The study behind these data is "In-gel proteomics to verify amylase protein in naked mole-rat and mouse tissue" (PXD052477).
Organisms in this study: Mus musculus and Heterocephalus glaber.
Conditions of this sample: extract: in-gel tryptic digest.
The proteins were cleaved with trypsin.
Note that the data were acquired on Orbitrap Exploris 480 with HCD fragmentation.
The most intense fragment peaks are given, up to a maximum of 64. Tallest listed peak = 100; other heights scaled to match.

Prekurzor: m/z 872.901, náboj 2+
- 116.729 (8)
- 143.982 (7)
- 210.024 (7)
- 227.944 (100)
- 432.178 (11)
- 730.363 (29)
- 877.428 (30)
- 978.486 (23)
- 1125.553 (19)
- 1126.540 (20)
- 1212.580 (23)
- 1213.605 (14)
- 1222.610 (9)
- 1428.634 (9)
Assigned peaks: 730.363 [y(7)] | 877.428 [y(8)] | 978.486 [y(9)] | 1125.553 [y(10)] | 1212.580 [y(11)] | 1428.634 [y(13)] | 432.178 [b(4)]
Candidates, best first:
1. TSQDTSFTFGGQNQAR (confidence 90%)
Modified residues: none; Calculated mass: 1743.7812 Da; Explained intensity: 47%; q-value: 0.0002